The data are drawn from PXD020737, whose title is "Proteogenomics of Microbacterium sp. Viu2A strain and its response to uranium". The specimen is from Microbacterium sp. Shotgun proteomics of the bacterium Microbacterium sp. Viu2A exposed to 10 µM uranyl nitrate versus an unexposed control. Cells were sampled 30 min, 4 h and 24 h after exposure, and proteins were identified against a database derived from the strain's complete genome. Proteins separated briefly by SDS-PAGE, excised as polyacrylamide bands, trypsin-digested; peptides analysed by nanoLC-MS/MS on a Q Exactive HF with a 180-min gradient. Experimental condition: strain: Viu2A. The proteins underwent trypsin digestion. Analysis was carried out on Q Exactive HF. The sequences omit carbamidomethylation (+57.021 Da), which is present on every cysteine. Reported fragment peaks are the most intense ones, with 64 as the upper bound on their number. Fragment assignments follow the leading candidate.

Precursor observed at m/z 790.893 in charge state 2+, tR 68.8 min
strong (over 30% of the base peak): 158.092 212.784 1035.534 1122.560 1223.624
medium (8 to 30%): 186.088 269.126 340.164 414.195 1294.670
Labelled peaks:
1035.534 → y9
1122.560 → y10
1223.624 → y11
1294.670 → y12
186.088 → b2
269.126 → b3-18
340.164 → b4-18
158.092 → a2
Proposed peptide: NATATSPEDVYTALK
Estimated probability: 0.90
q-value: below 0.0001 | Protein: ABC transporter substrate-binding protein (PWF71_00540, A0AAJ5VBG1) | Location: 112-126 | Measured neutral mass: 1579.771 Da | Residues whose order the peaks leave open: N1-A2, P7-K15